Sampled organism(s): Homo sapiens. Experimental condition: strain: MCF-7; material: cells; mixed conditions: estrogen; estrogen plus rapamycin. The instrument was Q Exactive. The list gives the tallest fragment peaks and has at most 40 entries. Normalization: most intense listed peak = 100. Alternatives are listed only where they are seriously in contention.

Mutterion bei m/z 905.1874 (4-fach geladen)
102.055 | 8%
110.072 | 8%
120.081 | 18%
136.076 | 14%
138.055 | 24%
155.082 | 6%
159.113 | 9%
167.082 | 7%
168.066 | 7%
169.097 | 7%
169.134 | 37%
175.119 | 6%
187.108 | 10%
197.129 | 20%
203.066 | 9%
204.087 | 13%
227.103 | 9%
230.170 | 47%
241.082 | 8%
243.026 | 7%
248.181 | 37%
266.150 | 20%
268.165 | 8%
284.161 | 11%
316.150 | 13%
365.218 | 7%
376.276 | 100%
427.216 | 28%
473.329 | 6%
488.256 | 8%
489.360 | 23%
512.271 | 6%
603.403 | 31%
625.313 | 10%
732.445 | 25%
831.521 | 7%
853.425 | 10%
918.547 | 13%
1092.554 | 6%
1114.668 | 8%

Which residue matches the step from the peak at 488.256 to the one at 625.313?
The distance between the peaks is 137.057, which fits the residue mass of histidine (H), 137.059.

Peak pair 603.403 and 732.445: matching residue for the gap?
The match is glutamate (E): gap 129.042, residue mass 129.043.

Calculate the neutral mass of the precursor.
M = (m/z − 1.00728) × 4 = 3616.720 Da.

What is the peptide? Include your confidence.
#1 (+229.16)-EEHLDVAS(+79.97)PDK(+229.16)AS(+79.97)S(+79.97)PELPVSVENIK(+229.16) (98%)

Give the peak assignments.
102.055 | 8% immonium E
110.072 | 8% immonium H
120.081 | 18% n/a
136.076 | 14% n/a
138.055 | 24% n/a
155.082 | 6% n/a
159.113 | 9% internal VS-CO
167.082 | 7% n/a
168.066 | 7% n/a
169.097 | 7% internal VS-H2O
169.134 | 37% internal PV-CO
175.119 | 6% n/a
187.108 | 10% internal VS
197.129 | 20% internal PV
203.066 | 9% n/a
204.087 | 13% n/a
227.103 | 9% internal PE
230.170 | 47% whole tag
241.082 | 8% n/a
243.026 | 7% n/a
248.181 | 37% n/a
266.150 | 20% internal PVS-H2O
268.165 | 8% n/a
284.161 | 11% internal PVS
316.150 | 13% internal SVE
365.218 | 7% n/a
376.276 | 100% y1
427.216 | 28% b5++
473.329 | 6% n/a
488.256 | 8% b2
489.360 | 23% y2
512.271 | 6% b7++
603.403 | 31% y3
625.313 | 10% b3
732.445 | 25% y4
831.521 | 7% y5
853.425 | 10% b5
918.547 | 13% y6
1092.554 | 6% b8-H3PO4
1114.668 | 8% y8

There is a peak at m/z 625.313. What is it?
The signal at m/z 625.313 corresponds to b3, namely the first 3 residues (EEH), charge 1+.